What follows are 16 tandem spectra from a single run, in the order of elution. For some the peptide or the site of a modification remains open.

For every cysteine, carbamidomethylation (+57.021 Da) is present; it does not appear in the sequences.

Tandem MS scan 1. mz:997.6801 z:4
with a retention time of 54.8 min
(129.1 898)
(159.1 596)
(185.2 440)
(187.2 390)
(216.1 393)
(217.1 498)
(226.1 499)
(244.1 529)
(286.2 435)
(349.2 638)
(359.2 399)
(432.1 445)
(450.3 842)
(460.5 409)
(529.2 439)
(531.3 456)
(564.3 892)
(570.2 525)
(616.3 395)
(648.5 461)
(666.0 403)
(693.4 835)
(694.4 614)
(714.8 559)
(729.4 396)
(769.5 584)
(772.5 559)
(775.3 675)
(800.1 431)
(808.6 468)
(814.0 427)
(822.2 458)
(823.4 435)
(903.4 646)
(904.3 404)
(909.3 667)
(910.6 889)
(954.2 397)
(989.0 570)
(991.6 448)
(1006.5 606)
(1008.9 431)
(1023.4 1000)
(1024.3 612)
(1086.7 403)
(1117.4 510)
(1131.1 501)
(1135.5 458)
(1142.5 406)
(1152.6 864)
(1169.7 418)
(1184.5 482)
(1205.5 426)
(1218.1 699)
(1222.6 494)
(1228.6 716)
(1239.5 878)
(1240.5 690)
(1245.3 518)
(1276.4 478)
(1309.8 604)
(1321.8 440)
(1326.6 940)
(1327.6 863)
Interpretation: VSTKDDEQSNEDN(+0.98)ATANNQKDENISSENSEENTSDK - 15% or VSTKDDEQSNEDNATAN(+0.98)NQKDENISSENSEENTSDK - 15% or VSTKDDEQSNEDNATANN(+0.98)QKDENISSENSEENTSDK - 10% or VSTKDDEQSN(+0.98)EDNATANNQKDENISSENSEENTSDK - 10% or anything else - 50%
Matched peaks (best match): {"y9": 1023.4, "y12": 1326.6, "y1-H2O": 129.1, "y5": 564.3, "y11": 1239.5, "y10": 1152.6, "y12 13C": 1327.6, "y4": 450.3, "y6": 693.4, "b22++": 1218.1, "y11 13C": 1240.5, "b7": 775.3, "y8": 909.3, "b8": 903.4, "y3": 349.2, "y9 13C": 1024.3, "a2": 159.1, "b5": 531.3, "b8 13C": 904.3, "b2": 187.2}

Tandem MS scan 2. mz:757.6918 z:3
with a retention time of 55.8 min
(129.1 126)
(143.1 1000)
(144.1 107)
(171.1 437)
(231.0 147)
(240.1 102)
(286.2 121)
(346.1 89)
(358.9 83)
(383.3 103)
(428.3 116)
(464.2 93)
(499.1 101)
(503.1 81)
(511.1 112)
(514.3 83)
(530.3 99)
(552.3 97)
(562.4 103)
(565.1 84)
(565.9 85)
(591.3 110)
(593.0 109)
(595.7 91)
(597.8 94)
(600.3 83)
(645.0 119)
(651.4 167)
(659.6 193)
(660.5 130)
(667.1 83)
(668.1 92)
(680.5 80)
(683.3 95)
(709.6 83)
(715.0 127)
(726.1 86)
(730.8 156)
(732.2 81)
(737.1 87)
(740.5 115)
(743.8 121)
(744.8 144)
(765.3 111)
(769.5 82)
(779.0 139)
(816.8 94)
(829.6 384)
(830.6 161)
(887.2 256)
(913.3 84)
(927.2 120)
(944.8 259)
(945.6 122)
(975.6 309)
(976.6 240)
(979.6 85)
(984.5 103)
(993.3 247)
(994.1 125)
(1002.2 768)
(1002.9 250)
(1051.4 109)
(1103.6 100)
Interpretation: AVDN(+0.98)DTAGS(+79.97)AGKKPLATESTEK - 90%
Mods: deamidation on N4 and phosphorylation on S9 | Molecular formula: C90H152N25O41P | Precursor mass error: +9.7 ppm
Matched peaks: {"a2": 143.1, "y20-H3PO4++": 1002.2, "b2": 171.1, "y17-H3PO4++": 829.6, "y9": 975.6, "y18-H3PO4++": 887.2, "y9 13C": 976.6, "y16-H3PO4++": 779.0, "y14-H3PO4++": 715.0, "y1-H2O": 129.1, "b3": 286.2, "y12++": 645.0, "b16-H3PO4++": 740.5, "y7": 765.3, "y7++ or b4-H2O": 383.3, "b5-NH3": 499.1, "y10": 1103.6, "y10++ or y16+++": 552.3, "y4": 464.2, "y13++": 680.5}

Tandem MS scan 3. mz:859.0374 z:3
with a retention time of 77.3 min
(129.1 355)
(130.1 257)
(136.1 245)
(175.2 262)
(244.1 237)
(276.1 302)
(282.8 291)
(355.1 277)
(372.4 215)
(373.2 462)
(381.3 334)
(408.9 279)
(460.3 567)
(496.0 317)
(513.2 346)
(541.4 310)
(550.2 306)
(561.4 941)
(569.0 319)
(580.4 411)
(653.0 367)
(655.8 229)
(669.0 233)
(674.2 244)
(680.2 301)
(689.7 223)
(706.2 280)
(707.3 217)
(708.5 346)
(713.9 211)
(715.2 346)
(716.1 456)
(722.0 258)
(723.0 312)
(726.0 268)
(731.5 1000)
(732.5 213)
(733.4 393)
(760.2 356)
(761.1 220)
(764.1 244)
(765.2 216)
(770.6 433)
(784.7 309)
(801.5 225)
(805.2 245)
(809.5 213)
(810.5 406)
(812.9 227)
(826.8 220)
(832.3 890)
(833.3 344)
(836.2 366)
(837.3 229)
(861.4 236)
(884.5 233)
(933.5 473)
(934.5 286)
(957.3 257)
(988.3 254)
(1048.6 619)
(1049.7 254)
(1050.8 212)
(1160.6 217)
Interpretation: KN(+0.98)ES(+79.97)NDAEVSENEDTTGLTSPTR - 40% or KNES(+79.97)N(+0.98)DAEVSENEDTTGLTSPTR - 25% or KNES(+79.97)NDAEVSEN(+0.98)EDTTGLTSPTR - 20% or KNES(+79.97)NDAEVSENEDTTGLTSPTR at M+1 - 5%
Matched peaks (best match): {"y7": 731.5, "y5": 561.4, "y10": 1048.6, "y4": 460.3, "y9": 933.5, "b3 or y3": 373.2, "y2": 276.1, "y9 13C": 934.5, "y1": 175.2, "y10 13C": 1049.7, "b2": 244.1, "b14-H2O++": 812.9, "p-H3PO4+++": 826.8, "y11-NH3": 1160.6, "y7 13C": 732.5}

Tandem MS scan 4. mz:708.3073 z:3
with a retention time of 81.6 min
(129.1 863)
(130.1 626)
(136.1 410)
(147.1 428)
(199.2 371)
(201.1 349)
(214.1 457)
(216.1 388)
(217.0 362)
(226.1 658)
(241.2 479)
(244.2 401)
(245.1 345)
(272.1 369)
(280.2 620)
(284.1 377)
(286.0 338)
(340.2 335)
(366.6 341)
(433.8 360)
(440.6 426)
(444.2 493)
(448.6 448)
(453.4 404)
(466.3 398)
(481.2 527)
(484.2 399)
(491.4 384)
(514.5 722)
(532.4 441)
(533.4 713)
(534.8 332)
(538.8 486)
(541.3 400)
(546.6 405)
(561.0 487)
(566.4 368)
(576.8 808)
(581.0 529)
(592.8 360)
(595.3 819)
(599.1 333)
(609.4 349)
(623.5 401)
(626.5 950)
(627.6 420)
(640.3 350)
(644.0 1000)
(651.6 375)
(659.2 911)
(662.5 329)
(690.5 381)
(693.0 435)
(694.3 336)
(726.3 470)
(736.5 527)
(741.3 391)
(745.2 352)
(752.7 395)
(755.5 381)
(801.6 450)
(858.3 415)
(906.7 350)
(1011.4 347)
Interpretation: HTQVEEGDDEEELS(+79.97)PLSK at M+1 - 90%
Mods: phosphorylation on S14 | Molecular formula: C84H133N22O40P
Matched peaks: {"b5": 595.3, "y4": 444.2, "y1": 147.1, "b4": 466.3, "b9": 1011.4}

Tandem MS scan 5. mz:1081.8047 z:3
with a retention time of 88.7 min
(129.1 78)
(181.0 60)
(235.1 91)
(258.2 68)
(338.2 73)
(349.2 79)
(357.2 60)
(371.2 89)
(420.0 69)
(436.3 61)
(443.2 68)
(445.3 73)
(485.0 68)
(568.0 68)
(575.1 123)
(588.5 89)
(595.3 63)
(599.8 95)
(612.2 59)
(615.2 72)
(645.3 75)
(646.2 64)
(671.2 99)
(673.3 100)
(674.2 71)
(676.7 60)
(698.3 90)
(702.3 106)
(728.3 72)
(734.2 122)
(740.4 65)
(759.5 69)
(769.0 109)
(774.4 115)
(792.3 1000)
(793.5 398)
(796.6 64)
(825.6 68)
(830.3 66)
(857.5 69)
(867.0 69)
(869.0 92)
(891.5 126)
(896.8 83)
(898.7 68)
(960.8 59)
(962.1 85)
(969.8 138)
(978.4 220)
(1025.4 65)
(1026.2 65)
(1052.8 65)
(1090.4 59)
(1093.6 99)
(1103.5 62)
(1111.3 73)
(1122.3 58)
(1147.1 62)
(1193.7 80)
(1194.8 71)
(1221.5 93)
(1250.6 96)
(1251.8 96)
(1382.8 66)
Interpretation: TGS(+79.97)PHLPQGTMDAEQTNM(+15.99)GTNSVPTSSASSR at M+1 - 45% or TGS(+79.97)PHLPQGTM(+15.99)DAEQTNMGTNSVPTSSASSR at M+1 - 30% or T(+79.97)GSPHLPQGTM(+15.99)DAEQTNMGTNSVPTSSASSR at M+1 - 10% or TGS(+79.97)PHLPQGTM(+15.99)DAEQTNMGTN(+0.98)SVPTSSASSR - 5% or anything else - 10%
Matched peaks (best match): {"y8": 792.3, "y8 13C": 793.5, "y10": 978.4, "y9": 891.5, "y8-H2O": 774.4, "b6": 673.3, "y13": 1250.6, "y19-H2O++": 962.1, "y12": 1193.7, "y3": 349.2, "a6": 645.3, "y12 13C": 1194.8, "b19++": 1025.4}

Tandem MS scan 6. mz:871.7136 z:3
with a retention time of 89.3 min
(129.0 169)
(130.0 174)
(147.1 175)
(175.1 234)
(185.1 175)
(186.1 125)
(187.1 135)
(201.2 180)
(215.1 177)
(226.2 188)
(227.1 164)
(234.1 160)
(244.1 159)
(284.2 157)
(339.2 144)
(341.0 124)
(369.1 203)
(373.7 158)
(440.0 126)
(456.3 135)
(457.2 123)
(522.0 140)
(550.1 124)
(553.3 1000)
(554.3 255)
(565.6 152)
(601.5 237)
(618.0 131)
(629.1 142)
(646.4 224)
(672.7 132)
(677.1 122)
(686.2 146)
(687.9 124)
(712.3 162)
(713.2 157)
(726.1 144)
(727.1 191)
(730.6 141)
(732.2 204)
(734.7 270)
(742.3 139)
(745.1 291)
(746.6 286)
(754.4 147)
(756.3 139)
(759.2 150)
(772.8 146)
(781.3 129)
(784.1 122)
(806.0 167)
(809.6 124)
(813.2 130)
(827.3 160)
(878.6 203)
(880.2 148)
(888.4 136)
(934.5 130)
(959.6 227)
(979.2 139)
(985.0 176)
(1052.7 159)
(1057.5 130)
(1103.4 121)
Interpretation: not identified

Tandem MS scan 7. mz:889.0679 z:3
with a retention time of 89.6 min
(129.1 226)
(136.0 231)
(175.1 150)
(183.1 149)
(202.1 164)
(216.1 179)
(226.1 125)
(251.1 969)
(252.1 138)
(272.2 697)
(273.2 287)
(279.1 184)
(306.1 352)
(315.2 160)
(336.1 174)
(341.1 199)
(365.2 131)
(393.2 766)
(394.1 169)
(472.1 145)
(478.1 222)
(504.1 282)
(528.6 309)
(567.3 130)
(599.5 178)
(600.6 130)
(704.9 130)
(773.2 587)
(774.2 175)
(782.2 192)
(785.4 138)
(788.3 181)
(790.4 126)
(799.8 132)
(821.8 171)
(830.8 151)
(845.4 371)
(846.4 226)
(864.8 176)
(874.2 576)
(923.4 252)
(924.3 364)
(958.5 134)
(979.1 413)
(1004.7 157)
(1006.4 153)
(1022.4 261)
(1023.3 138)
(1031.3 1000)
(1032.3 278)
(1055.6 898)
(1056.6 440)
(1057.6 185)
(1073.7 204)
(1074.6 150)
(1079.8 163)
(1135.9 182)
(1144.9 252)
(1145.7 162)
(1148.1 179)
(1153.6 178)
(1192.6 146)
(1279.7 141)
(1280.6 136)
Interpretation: DYGGISQVSDHQSHPIGFHYS(+79.97)PR at M+1 - 90%
Mods: phosphorylation on S21 | Molecular formula: C114H163N34O39P
Matched peaks: {"a2": 251.1, "y9-H3PO4": 1055.6, "b4": 393.2, "y2": 272.2, "y13-H3PO4++": 773.2, "y15-H3PO4++": 874.2, "y7-H3PO4": 845.4, "y9-H3PO4++ or y8++": 528.6, "b10": 1022.4, "y21-H3PO4++": 1144.9, "Y immonium": 136.0, "y7-H3PO4 13C": 846.4, "y3-H3PO4": 341.1, "b2": 279.1, "y6-H3PO4": 788.3, "b21-H3PO4++": 1148.1, "y9": 1153.6, "b3": 336.1, "y13++": 821.8, "b4 13C": 394.1, "y1": 175.1, "y10-H3PO4": 1192.6, "y11-H3PO4": 1279.7, "b10 13C": 1023.3, "y11-H3PO4 13C": 1280.6, "y8-H3PO4": 958.5, "a4": 365.2}

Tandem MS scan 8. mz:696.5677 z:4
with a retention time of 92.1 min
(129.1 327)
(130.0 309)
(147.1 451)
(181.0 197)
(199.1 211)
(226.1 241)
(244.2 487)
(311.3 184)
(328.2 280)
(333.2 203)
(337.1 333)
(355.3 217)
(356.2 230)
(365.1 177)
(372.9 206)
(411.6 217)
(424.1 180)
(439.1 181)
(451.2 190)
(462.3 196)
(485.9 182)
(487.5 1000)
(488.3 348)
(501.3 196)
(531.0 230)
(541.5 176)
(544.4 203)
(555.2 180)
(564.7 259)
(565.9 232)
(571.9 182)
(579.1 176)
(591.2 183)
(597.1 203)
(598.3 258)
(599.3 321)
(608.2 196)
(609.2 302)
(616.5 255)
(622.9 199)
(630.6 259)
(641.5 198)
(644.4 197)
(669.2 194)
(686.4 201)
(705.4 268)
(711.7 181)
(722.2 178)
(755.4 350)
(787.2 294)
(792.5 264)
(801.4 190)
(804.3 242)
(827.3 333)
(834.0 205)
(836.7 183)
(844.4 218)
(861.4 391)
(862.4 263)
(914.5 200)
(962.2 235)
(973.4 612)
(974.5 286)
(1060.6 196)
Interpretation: ENFQDQVHIS(+79.97)ESDISPGNKDESVK at M+1 - 50% or ENFQDQVHISES(+79.97)DISPGNKDESVK at M+1 - 45%
Matched peaks (best match): {"y9++": 487.5, "y9": 973.4, "b2": 244.2, "y1": 147.1, "b7": 861.4, "y20+++": 755.4, "y1-H2O": 129.1, "y9 13C": 974.5, "y6": 705.4, "b7 13C": 862.4, "b2-H2O": 226.1, "y10++": 531.0, "y3": 333.2, "y4": 462.3, "y10": 1060.6, "y15++": 836.7}

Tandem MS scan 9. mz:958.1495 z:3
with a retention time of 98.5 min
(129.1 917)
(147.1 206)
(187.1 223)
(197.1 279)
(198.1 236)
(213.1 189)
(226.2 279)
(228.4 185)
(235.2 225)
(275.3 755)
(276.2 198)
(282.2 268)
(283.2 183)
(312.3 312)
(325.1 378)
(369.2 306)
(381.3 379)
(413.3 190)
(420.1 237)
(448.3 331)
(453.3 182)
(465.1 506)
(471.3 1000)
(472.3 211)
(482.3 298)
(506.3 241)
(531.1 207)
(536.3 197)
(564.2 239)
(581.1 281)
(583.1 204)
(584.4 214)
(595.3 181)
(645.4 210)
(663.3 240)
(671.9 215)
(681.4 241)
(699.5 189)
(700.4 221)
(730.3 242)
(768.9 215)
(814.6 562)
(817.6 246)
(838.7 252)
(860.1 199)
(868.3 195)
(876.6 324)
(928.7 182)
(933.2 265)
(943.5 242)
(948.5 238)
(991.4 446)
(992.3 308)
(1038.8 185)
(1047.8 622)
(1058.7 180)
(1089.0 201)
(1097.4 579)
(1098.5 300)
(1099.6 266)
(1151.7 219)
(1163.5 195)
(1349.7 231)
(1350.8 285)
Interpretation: GNQS(+79.97)LVVLTESKGEYEN(+0.98)ETELPVKK - 55% or GNQS(+79.97)LVVLTESKGEYENETELPVKK at M+1 - 35%
Matched peaks (best match): {"y4": 471.3, "y1-H2O": 129.1, "y2": 275.3, "y18++": 1047.8, "y19++": 1097.4, "y7": 814.6, "y17++": 991.4, "y15++": 876.6, "b4-H3PO4": 369.2, "b5-H3PO4": 482.3, "y11": 1350.8, "b3-H2O": 282.2, "y8": 943.5, "y13++": 768.9, "y5": 584.4, "y4 13C": 472.3, "y1": 147.1, "y4-H2O": 453.3, "y9": 1058.7}

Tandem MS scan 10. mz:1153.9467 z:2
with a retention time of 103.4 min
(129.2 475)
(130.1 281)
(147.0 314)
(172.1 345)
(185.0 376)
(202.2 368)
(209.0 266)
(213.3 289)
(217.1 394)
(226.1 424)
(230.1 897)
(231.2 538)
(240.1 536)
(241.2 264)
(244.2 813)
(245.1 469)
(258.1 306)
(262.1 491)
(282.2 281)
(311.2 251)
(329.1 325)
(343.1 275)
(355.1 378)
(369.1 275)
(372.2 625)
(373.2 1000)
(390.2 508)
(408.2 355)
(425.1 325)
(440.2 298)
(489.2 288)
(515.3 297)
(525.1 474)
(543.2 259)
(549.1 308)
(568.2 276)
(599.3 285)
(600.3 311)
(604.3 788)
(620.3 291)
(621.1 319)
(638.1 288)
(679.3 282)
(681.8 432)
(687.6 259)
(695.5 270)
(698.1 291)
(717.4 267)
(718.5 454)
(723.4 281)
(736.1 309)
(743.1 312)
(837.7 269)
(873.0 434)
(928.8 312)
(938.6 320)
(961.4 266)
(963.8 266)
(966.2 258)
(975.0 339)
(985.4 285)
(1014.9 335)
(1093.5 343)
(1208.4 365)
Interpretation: DNVGNS(+79.97)SDTEDMDEIDVQDK at M+1 - 40% or DNVGNSS(+79.97)DTEDMDEIDVQDK at M+1 - 25% or DNVGNSSDT(+79.97)EDMDEIDVQDK at M+1 - 20%
Matched peaks (best match): {"b2": 230.1, "y5": 604.3, "y3": 390.2, "y2": 262.1, "y1-H2O": 129.2, "a2": 202.2, "b3": 329.1, "y1": 147.0, "b7-H2O": 736.1, "y4": 489.2, "b4-NH3": 369.1, "y6": 717.4, "y8": 961.4, "b3-H2O": 311.2}

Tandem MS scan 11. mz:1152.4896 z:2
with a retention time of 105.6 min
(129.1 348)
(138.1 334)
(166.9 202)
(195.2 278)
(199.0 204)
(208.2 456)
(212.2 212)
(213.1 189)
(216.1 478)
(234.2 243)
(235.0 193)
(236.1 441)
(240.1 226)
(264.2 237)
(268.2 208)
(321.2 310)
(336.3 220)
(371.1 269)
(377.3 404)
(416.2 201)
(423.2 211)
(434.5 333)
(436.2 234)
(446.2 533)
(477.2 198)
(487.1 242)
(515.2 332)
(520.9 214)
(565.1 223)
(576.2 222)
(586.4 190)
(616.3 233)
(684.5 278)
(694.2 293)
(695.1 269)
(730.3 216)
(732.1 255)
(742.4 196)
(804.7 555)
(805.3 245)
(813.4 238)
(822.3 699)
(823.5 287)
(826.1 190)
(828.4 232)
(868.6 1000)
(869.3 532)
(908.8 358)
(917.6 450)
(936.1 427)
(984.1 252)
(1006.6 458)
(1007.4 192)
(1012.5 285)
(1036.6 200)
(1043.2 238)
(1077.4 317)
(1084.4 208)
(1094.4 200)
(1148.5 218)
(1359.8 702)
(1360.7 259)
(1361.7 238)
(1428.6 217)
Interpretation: NTSS(+79.97)PPIS(+79.97)PNAAAIQEEDSSK at M+1 - 60% or NTS(+79.97)SPPIS(+79.97)PNAAAIQEEDSSK at M+1 - 25% or NTS(+79.97)S(+79.97)PPISPNAAAIQEEDSSK at M+1 - 10%
Matched peaks (best match): {"y17-H3PO4++": 868.6, "y13": 1359.8, "y7": 822.3, "y16++": 869.3, "b2": 216.1, "y9": 1006.6, "y17++": 917.6, "y1-H2O": 129.1, "y10": 1077.4, "y3": 321.2, "y6": 694.2, "y7 13C": 823.5, "y13 13C": 1360.7, "y7-NH3": 805.3, "y2": 234.2, "y4": 436.2, "y5": 565.1, "y11": 1148.5, "y14-H3PO4": 1428.6, "b2-NH3": 199.0, "y9 13C": 1007.4}

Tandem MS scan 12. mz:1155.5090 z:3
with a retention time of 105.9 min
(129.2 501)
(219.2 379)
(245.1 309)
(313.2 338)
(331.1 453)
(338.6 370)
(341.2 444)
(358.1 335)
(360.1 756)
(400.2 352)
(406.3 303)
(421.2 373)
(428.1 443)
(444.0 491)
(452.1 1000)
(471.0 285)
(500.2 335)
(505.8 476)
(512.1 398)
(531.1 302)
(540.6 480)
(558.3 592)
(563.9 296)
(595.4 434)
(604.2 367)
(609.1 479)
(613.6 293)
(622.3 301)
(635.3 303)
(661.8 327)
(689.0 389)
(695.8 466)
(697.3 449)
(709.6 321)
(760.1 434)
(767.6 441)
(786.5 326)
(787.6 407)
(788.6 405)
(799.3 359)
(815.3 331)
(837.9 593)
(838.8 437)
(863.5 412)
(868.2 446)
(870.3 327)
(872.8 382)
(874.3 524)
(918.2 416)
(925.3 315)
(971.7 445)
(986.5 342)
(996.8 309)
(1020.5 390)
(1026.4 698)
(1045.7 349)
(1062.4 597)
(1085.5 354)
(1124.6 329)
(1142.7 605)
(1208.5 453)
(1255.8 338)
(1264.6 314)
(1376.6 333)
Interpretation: LGTSSMSKVEEDGNVADEDDEIGVAQMASS(+79.97)PSK at M+1 - 80% or LGTSSMSKVEEDGNVADEDDEIGVAQMAS(+79.97)SPSK at M+1 - 5%
Matched peaks (best match): {"y11": 1142.7, "y6-H3PO4": 558.3, "y3": 331.1, "b10": 1020.5, "y16++": 872.8, "y10": 1085.5, "y4-H3PO4": 400.2, "y9": 986.5, "y12": 1255.8, "b18++": 925.3, "b12": 1264.6}

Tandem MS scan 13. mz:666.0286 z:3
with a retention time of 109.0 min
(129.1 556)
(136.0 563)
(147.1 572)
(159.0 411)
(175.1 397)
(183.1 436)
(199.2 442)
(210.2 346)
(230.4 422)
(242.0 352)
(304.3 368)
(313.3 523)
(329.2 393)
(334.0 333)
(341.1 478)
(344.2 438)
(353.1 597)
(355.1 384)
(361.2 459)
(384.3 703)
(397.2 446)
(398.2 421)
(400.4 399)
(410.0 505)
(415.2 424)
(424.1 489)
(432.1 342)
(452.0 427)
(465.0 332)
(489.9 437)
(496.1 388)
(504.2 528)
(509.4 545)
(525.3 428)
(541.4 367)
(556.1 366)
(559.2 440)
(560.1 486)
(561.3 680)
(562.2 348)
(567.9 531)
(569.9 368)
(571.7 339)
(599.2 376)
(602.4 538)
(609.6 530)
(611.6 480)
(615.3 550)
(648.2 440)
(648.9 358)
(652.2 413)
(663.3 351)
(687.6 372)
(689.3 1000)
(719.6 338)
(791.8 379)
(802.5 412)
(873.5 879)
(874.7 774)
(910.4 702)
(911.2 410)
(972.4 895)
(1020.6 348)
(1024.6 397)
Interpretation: KTS(+79.97)VTQGQLVAIQAELTK at M+1 - 45% or KTSVT(+79.97)QGQLVAIQAELTK at M+1 - 25% or KT(+79.97)SVTQGQLVAIQAELTK at M+1 - 25%
Matched peaks (best match): {"y6": 689.3, "y9": 972.4, "y8": 873.5, "b8": 910.4, "y5": 561.3, "y1": 147.1, "y3": 361.2, "b3": 397.2, "b3++": 199.2, "y7": 802.5, "b8 13C": 911.2, "b4": 496.1}

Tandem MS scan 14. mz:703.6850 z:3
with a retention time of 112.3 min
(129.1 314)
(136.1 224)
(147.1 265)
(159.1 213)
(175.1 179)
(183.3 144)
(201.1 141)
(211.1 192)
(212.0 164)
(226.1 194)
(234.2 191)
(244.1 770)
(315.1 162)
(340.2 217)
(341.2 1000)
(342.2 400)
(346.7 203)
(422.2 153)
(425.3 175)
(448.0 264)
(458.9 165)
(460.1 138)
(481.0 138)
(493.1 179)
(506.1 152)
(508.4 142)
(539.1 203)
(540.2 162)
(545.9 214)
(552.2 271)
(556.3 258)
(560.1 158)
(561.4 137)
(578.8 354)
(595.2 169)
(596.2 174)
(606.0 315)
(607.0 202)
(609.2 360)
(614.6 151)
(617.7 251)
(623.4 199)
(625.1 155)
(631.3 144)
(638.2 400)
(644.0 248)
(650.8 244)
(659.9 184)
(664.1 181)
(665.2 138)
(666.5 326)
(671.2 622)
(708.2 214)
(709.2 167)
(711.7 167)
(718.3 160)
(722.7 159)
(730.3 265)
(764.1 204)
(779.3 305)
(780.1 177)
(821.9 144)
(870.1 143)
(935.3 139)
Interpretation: KDS(+79.97)NLSS(+79.97)PARDILPLPPK at M+1 - 55% or KDS(+79.97)NLS(+79.97)SPARDILPLPPK at M+1 - 10% or anything else - 35%
Matched peaks (best match): {"y3": 341.2, "y2 or b2": 244.1, "b5": 638.2, "b10++ or y11++": 609.2, "b11++": 666.5, "y1-H2O": 129.1, "b13++": 779.3, "y1": 147.1, "b6-NH3": 708.2, "b2-H2O or y2-H2O": 226.1, "b12++": 722.7}

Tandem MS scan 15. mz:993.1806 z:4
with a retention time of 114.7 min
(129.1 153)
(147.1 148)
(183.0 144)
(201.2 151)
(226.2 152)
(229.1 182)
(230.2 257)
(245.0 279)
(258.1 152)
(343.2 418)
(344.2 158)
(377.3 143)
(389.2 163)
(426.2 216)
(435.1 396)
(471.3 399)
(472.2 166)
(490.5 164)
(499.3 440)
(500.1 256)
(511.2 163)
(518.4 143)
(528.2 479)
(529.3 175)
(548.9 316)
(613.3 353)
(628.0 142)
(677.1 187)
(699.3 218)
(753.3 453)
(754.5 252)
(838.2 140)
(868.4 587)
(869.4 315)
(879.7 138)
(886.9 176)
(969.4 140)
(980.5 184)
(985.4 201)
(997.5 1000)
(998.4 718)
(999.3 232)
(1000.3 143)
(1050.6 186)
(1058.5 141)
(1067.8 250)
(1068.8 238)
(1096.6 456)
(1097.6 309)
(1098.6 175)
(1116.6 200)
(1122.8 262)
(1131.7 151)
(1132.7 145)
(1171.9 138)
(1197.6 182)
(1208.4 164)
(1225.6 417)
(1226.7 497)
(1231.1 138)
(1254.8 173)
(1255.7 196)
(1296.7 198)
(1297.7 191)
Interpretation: RADQGPQDEVEATQMNDLTS(+79.97)AIS(+79.97)PSS(+79.97)RQAQELEK - 40% or RADQGPQDEVEATQMNDLTS(+79.97)AIS(+79.97)PS(+79.97)SRQAQELEK - 30% or anything else - 30%
Matched peaks (best match): {"b9": 997.5, "b9 13C": 998.4, "b8": 868.4, "b5": 528.2, "b10": 1096.6, "b7": 753.3, "b9++": 499.3, "b3": 343.2, "b11": 1225.6, "b4": 471.3, "b8++": 435.1, "b11++": 613.3, "b10++": 548.9, "b8 13C": 869.4, "b10 13C": 1097.6, "y6-H2O or b13++": 699.3, "b12": 1296.7, "b12 13C": 1297.7, "y11++": 677.1, "b19++": 1050.6, "b9-NH3": 980.5, "y15-H3PO4++": 886.9, "b5 13C": 529.3, "b4 13C": 472.2, "y3": 389.2, "b5-NH3": 511.2, "a1 or y1-H2O": 129.1, "y1": 147.1, "y4": 518.4, "b7++": 377.3, "y11-H3PO4++": 628.0}

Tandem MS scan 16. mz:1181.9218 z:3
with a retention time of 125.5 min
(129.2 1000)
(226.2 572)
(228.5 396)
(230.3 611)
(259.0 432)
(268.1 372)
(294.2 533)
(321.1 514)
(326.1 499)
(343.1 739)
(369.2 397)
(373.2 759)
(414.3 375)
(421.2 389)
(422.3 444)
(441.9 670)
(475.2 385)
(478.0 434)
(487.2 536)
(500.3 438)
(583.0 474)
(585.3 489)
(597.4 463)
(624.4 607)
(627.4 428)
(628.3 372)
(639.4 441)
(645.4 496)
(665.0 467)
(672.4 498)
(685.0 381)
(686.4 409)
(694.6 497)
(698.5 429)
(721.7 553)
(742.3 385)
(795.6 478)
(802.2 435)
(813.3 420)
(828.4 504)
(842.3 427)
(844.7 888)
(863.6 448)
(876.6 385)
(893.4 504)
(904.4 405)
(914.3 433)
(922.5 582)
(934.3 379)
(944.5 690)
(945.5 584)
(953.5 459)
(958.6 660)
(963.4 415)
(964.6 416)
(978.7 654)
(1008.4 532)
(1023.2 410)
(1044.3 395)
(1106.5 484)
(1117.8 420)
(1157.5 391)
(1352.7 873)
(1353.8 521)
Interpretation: KPPVSDTNNNGNNSVLNDLVES(+79.97)PINANTGNILK at M+1 - 65% or KPPVSDTNNNGNNS(+79.97)VLNDLVESPINANTGNILK at M+1 - 15% or KPPVSDT(+79.97)NNNGNNSVLNDLVESPINANTGNILK at M+1 - 5% or anything else - 15%
Matched peaks (best match): {"y3": 373.2, "y9": 944.5, "b6": 624.4, "b2": 226.2, "y4": 487.2, "y6": 645.4, "b9": 953.5, "b4": 422.3}

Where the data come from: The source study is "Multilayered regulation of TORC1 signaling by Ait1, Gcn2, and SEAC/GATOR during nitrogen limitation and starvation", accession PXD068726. In terms of species, the sample is from Saccharomyces cerevisiae. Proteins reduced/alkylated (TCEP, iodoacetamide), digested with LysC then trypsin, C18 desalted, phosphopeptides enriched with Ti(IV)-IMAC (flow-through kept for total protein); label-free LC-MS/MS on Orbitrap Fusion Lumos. Proteins were cut into peptides with trypsin. The mass spectrometer was Orbitrap Fusion Lumos. Fragment tolerance: 0.5 m/z.